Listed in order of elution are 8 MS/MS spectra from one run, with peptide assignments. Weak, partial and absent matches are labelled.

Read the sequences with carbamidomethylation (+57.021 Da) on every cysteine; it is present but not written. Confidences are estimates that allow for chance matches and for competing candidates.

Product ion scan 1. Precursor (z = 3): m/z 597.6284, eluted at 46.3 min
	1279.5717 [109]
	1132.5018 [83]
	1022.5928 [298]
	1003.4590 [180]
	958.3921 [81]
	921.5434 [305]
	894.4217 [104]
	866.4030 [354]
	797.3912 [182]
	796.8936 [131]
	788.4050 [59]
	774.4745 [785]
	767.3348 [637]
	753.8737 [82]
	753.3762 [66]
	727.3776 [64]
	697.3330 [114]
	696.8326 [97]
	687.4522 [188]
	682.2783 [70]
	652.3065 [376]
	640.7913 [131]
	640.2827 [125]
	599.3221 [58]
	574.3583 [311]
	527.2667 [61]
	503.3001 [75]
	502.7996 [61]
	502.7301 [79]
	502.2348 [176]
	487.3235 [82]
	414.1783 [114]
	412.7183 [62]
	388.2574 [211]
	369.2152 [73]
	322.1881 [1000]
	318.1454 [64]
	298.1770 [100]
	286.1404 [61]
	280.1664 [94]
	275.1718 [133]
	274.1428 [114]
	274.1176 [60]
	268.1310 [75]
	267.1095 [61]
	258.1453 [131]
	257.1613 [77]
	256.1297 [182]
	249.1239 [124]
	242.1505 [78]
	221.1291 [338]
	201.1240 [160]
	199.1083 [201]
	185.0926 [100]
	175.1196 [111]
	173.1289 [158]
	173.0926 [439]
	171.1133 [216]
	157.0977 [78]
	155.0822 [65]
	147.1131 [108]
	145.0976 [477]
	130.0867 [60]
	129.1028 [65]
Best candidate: TPSLIFEHVN(deam)NTDFR, probability 98%
Molecular formula: C80H119N21O26
Precursor mass error: -0.1 ppm
Neutral mass: 1789.863 Da
Assignments: a_2 at 171.1133, y_1 at 175.1196, b_2 at 199.1083, a_3 at 258.1453, b_3-H2O at 268.1310, int PSL-H2O at 280.1664, b_3 at 286.1404, int PSL at 298.1770, y_5-NH3++ at 318.1454, y_2 at 322.1881, int FEH at 414.1783, y_8++ at 502.2348, int IFEH at 527.2667, y_5 at 652.3065, y_11++ at 696.8326, y_11++ 13C at 697.3330, y_12++ at 753.3762, y_12++ 13C at 753.8737, y_6 at 767.3348, y_13++ at 796.8936, y_13++ 13C at 797.3912, y_7 at 866.4030, y_8 at 1003.4590, y_9 at 1132.5018, y_10 at 1279.5717

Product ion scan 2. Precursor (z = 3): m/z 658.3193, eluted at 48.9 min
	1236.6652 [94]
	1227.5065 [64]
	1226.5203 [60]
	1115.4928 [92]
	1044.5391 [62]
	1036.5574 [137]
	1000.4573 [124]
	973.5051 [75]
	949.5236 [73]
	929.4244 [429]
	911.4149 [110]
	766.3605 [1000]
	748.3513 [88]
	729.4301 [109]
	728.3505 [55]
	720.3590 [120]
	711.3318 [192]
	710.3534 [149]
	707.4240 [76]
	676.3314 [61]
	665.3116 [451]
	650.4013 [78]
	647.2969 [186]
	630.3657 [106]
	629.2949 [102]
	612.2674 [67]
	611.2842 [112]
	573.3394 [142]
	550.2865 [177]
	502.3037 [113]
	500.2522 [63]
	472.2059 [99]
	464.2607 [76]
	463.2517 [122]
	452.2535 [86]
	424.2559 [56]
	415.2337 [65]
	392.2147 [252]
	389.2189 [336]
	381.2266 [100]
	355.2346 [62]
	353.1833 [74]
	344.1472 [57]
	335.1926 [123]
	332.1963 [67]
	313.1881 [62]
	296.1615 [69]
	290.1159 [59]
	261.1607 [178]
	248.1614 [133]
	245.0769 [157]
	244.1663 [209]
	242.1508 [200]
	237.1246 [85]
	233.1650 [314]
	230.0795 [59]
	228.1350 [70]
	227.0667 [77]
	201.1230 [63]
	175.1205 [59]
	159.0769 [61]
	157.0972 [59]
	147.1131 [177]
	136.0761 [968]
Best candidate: FLQLAGVEDAYTS(fo)SAGSTK, probability 85% or other, probability 15%
Molecular formula: C86H133N21O32
Precursor mass error: -3.3 ppm
Taxon: Gibberella zeae
Neutral mass: 1971.936 Da
Assignments: imm Y at 136.0761, y_1 at 147.1131, int GV at 157.0972, int SA at 159.0769, int ED-H2O at 227.0667, int AGV at 228.1350, a_2 at 233.1650, int LQ at 242.1508, int ED at 245.0769, y_2 at 248.1614, b_2 at 261.1607, int QLA at 313.1881, y_3 at 335.1926, int VED at 344.1472, int LQL at 355.2346, b_3 at 389.2189, y_4 at 392.2147, y_5 at 463.2517, b_4 at 502.3037, y_6 at 550.2865, b_5 at 573.3394, b_6 at 630.3657, y_7-H2O at 647.2969, y_7 at 665.3116, b_7 at 729.4301, y_8-H2O at 748.3513, y_8 at 766.3605, y_9-H2O at 911.4149, y_9 at 929.4244, b_9 at 973.5051, y_10 at 1000.4573, b_10 at 1044.5391, y_11 at 1115.4928, y_12-H2O at 1226.5203, y_12-NH3 at 1227.5065

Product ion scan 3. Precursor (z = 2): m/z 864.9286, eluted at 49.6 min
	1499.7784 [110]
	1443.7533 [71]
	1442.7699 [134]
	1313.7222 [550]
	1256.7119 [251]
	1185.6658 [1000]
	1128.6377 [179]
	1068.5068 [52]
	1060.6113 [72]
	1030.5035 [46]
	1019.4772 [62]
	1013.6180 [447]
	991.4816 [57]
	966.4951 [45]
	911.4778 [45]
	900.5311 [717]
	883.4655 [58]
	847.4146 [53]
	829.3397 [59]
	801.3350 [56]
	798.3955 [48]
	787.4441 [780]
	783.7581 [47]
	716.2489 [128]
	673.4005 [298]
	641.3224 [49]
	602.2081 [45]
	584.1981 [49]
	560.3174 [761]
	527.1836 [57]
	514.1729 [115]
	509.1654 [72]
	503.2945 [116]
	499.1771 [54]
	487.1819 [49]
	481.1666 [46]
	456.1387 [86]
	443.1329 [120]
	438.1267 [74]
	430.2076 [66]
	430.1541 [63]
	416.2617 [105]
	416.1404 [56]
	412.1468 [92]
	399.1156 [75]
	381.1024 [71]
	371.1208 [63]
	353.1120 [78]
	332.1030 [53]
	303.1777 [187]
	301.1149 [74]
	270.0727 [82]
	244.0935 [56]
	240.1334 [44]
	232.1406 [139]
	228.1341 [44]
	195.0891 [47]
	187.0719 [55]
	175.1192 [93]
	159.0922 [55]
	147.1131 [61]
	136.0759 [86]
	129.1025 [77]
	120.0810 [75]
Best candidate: NN(deam)GEGAGDIINIGSIAGR, probability 98%
Molecular formula: C70H117N23O28
Precursor mass error: -0.7 ppm
Taxon: Gibberella zeae
Neutral mass: 1727.843 Da
Assignments: y_1 at 175.1192, int GE at 187.0719, int IN at 228.1341, y_2 at 232.1406, int GEG at 244.0935, b_3-NH3 at 270.0727, int GAGD at 301.1149, y_3 at 303.1777, b_4-NH3 at 399.1156, b_4 at 416.1404, y_4 at 416.2617, b_5-NH3 at 456.1387, y_5 at 503.2945, y_6 at 560.3174, b_7-NH3 at 584.1981, y_7 at 673.4005, b_8 at 716.2489, y_8 at 787.4441, a_9 at 801.3350, b_9 at 829.3397, y_9 at 900.5311, y_10 at 1013.6180, y_11 at 1128.6377, y_12 at 1185.6658, y_13 at 1256.7119, y_14 at 1313.7222, y_15 at 1442.7699, y_16 at 1499.7784

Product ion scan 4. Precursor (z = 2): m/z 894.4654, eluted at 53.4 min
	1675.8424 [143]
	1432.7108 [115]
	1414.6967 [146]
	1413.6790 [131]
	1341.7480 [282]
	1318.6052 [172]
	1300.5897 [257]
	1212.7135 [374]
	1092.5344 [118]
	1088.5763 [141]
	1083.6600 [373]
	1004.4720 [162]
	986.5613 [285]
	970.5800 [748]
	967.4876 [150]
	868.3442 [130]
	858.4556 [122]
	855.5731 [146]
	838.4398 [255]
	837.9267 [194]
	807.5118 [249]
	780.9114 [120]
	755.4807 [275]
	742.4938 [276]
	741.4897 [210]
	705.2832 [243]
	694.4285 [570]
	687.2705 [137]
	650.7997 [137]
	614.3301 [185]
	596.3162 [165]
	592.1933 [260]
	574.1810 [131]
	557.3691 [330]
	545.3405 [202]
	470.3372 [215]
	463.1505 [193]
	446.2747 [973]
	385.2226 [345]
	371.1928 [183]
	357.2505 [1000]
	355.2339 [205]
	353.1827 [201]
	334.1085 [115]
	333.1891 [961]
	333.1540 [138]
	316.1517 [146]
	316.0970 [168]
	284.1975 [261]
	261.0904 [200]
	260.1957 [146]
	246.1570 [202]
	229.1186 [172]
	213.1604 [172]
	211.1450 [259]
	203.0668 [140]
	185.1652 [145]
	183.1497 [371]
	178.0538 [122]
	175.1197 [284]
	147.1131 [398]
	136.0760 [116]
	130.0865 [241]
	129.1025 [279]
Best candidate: IN(deam)SMEEIYLHSLPIK, probability 98%
Molecular formula: C81H130N18O25S
Precursor mass error: -0.7 ppm
Taxon: Gibberella zeae
Neutral mass: 1786.916 Da
Assignments: y_1-H2O at 129.1025, y_1-NH3 at 130.0865, imm Y at 136.0760, y_1 at 147.1131, int LP-CO at 183.1497, int N(deam)S at 203.0668, int LP at 211.1450, b_2 at 229.1186, y_2 at 260.1957, int ME at 261.0904, int N(deam)SM-H2O at 316.0970, b_3 at 316.1517, int N(deam)SM at 334.1085, y_3 at 357.2505, int N(deam)SME at 463.1505, y_4 at 470.3372, y_5 at 557.3691, b_11-H2O++ at 650.7997, b_6-H2O at 687.2705, y_6 at 694.4285, b_6 at 705.2832, y_7 at 807.5118, y_14++ at 837.9267, y_8 at 970.5800, y_9 at 1083.6600, y_10 at 1212.7135, b_11-H2O at 1300.5897, b_11 at 1318.6052, y_11 at 1341.7480, b_12-H2O at 1413.6790

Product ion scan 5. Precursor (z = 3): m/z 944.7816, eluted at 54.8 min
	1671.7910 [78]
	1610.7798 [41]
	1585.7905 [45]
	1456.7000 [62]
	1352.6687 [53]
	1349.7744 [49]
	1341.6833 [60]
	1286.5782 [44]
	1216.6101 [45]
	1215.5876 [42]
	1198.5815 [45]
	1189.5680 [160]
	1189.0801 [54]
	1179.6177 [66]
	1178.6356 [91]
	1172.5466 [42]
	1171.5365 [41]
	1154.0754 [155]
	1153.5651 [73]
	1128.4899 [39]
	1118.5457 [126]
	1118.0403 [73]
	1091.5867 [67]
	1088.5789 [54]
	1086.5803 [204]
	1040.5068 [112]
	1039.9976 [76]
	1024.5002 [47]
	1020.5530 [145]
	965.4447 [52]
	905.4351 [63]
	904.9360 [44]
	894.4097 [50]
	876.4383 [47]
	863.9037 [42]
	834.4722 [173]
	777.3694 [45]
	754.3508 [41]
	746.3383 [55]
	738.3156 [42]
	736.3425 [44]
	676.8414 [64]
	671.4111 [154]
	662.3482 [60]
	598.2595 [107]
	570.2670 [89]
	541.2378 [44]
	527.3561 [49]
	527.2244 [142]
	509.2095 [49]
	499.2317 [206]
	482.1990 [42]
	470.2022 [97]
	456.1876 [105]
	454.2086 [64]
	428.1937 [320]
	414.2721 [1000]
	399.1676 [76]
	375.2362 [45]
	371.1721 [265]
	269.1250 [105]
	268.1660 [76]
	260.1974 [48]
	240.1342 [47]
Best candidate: GPN(-nh3)GFAAGVAAQHSQDYSAWYGSIPGLK, probability 55% or other, probability 45%
Neutral mass: 2831.323 Da
Assignments: y_2 at 260.1974, int IPG at 268.1660, int PN(-nh3)GF at 399.1676, y_4 at 414.2721, a_5 at 428.1937, b_5 at 456.1876, int PN(-nh3)GFA at 470.2022, a_6 at 499.2317, b_6-H2O at 509.2095, b_6 at 527.2244, y_5 at 527.3561, int PN(-nh3)GFAA at 541.2378, a_7 at 570.2670, b_7 at 598.2595, y_12-H2O++ at 662.3482, y_7 at 671.4111, b_9-H2O at 736.3425, b_16++ at 746.3383, b_9 at 754.3508, y_8 at 834.4722, y_16++ at 904.9360, y_16++ 13C at 905.4351, y_9 at 1020.5530, b_12 at 1024.5002, y_19++ at 1039.9976, y_19++ 13C at 1040.5068, y_10 at 1091.5867, y_21++ at 1118.0403, y_21++ 13C at 1118.5457, y_22++ at 1153.5651, y_22++ 13C at 1154.0754, y_11 at 1178.6356, y_23++ at 1189.0801, y_12 at 1341.6833, y_13 at 1456.7000, y_15 at 1671.7910

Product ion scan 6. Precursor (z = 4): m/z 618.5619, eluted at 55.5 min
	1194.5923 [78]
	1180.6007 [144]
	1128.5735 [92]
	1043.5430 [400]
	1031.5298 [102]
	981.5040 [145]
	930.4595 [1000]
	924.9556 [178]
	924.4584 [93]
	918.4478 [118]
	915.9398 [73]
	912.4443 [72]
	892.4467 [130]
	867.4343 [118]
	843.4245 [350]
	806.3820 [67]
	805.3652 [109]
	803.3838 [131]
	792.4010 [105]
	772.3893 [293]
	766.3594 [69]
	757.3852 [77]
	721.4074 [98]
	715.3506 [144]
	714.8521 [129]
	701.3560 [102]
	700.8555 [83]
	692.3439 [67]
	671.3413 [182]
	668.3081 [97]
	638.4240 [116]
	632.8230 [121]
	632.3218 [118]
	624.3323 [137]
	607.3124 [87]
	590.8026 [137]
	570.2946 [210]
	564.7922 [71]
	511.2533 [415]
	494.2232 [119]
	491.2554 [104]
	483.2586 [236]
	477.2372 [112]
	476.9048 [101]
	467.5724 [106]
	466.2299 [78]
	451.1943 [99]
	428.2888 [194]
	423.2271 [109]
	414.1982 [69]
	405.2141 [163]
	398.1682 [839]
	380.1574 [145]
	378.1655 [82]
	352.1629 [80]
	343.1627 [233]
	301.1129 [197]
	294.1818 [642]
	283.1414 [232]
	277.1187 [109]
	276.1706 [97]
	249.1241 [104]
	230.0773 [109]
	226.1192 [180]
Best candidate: PANDLLNKDFYHLSATTFEFK, probability 99%
Molecular formula: C115H167N27O34
Precursor mass error: +0.7 ppm
Neutral mass: 2470.218 Da
Assignments: int ND at 230.0773, int TF at 249.1241, y_2-H2O at 276.1706, int FE at 277.1187, b_3 at 283.1414, y_2 at 294.1818, int AND at 301.1129, int NDL at 343.1627, int TFE at 378.1655, b_4-H2O at 380.1574, b_4 at 398.1682, y_3-H2O at 405.2141, int ANDL at 414.1982, y_3 at 423.2271, b_12+++ at 476.9048, b_12+++ 13C at 477.2372, a_5 at 483.2586, b_9++ at 491.2554, b_5-NH3 at 494.2232, b_5 at 511.2533, b_10++ at 564.7922, y_4 at 570.2946, y_10++ at 590.8026, b_6-NH3 at 607.3124, b_6 at 624.3323, y_5 at 671.3413, b_12++ at 714.8521, b_12++ 13C at 715.3506, y_6 at 772.3893, y_13++ at 803.3838, y_7 at 843.4245, y_14++ at 867.4343, b_16-NH3++ at 892.4467, y_8-H2O at 912.4443, y_15-NH3++ at 915.9398, y_15++ at 924.4584, y_15++ 13C at 924.9556, y_8 at 930.4595, b_9 at 981.5040, y_9 at 1043.5430, b_10 at 1128.5735, y_10 at 1180.6007

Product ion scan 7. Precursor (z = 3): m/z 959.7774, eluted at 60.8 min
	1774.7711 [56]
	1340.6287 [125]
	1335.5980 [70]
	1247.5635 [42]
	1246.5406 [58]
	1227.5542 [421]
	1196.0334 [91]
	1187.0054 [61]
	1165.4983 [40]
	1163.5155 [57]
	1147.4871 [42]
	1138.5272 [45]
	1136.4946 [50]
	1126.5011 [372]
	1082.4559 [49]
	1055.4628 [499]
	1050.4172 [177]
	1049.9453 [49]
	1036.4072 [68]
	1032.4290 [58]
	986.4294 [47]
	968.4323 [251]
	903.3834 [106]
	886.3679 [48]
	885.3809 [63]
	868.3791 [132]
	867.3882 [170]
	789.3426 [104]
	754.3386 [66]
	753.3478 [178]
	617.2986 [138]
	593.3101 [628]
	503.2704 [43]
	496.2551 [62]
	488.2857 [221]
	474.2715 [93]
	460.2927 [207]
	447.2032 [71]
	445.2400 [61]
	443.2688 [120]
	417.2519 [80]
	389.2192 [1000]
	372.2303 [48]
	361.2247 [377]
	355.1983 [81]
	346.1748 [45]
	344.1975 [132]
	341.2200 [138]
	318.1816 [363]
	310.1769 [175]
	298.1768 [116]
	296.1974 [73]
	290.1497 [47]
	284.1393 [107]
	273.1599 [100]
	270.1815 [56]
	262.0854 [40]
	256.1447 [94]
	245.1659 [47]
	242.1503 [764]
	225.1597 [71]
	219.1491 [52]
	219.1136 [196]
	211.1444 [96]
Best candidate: AVAFVPISGFN(deam)GDNM(ox)LTASTNCPWYK, probability 70% or AVAFVPISGFNGDN(deam)M(ox)LTASTNCPWYK, probability 20%
Neutral mass: 2876.310 Da
Assignments, taking the likeliest candidate: int PI at 211.1444, int AF at 219.1136, b_3 at 242.1503, int PW-CO at 256.1447, int NM(ox) at 262.0854, int PW at 284.1393, int PIS at 298.1768, y_2 at 310.1769, int VAF at 318.1816, int FVP at 344.1975, int PISG at 355.1983, a_4 at 361.2247, b_4 at 389.2192, int VAFV at 417.2519, int PWY at 447.2032, a_5 at 460.2927, b_5 at 488.2857, y_3 at 496.2551, y_4 at 593.3101, int PISGFN(deam) at 617.2986, y_5 at 753.3478, y_6 at 867.3882, y_7 at 968.4323, y_8 at 1055.4628, y_9 at 1126.5011, y_21-NH3++ at 1187.0054, y_10 at 1227.5542, y_11 at 1340.6287

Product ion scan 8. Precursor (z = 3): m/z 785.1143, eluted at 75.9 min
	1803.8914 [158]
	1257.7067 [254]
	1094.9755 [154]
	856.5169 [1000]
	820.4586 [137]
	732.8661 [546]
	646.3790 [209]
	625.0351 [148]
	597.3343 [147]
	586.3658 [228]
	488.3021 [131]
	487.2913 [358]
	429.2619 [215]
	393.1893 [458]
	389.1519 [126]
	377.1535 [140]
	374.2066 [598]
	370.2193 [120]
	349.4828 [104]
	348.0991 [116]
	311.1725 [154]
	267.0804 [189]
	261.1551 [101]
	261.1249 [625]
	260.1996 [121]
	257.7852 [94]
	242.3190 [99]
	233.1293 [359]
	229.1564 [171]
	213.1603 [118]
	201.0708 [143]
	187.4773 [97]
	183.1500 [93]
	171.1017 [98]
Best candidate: (ac)-AFILVISNPVNSTVPISAEVLK, probability 40% or other, probability 60%
Neutral mass: 2352.321 Da
Assignments: int LV at 213.1603, a_2 at 233.1293, y_2 at 260.1996, b_2 at 261.1249, int NPV at 311.1725, b_3 at 374.2066, b_4 at 487.2913, y_4 at 488.3021, b_5 at 586.3658, y_6 at 646.3790, y_8 at 856.5169, y_12 at 1257.7067

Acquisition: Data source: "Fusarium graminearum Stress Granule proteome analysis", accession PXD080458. The sample was taken from Fusarium graminearum. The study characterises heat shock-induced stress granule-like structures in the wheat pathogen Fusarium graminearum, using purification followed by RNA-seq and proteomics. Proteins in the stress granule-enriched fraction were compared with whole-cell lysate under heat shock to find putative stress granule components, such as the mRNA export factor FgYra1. Protein cleavage by trypsin. Measured on Q Exactive.